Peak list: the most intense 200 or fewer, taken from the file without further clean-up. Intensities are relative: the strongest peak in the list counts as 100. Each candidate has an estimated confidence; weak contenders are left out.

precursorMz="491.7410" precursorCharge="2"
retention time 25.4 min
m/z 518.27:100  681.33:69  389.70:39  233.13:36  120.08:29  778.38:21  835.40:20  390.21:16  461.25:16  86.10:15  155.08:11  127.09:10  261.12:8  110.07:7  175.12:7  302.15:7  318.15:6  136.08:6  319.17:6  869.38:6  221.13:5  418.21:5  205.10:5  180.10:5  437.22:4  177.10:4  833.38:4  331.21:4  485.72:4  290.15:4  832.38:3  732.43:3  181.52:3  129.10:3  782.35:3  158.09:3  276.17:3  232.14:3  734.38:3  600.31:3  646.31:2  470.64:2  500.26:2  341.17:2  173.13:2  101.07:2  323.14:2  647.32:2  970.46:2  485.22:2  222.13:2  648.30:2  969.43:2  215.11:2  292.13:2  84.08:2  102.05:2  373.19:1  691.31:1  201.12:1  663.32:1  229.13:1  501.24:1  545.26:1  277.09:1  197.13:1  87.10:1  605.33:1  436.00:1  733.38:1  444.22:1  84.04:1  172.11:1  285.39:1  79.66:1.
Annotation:
y1 +R 175.12
y2 +G 232.14
y3 +S 319.17
y4 +A 390.21
y5 +A 461.25
y6 +G 518.27
y7 +Y 681.33
y7++ 341.17
y8 +P 778.38
y8++ 389.70
y9 +G 835.40
y9++ 418.21
b2 +FG 205.10
b3 +P 302.15
y1-NH3 158.09
y2-NH3 215.11
y4-NH3 373.19
y5-NH3 444.22
y6-H2O 500.26
y6-NH3 501.24
y7-H2O 663.32
a2 177.10
int GP-CO 127.09
int GP 155.08
int PY-CO 233.13
int PY 261.12
int GPY 318.15
Imm-F 120.08
Imm-Y 136.08
Likeliest peptide: FGPYGAASGR, probability 0.99
Modified residues: none | Chemical formula: C44H63N13O13 | Theoretical neutral mass: 981.4668 Da | Cleavages seen: 9 of 9 | Source protein: K Homology domain-containing protein (TGME49_209210, S8FEY2) | Species: Toxoplasma gondii | Precursor neutral mass: 981.467 Da

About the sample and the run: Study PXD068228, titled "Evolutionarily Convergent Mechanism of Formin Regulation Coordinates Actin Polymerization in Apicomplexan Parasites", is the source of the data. Organism: Toxoplasma gondii ME49. The digesting enzyme was trypsin. The instrument in this experiment was Orbitrap Eclipse.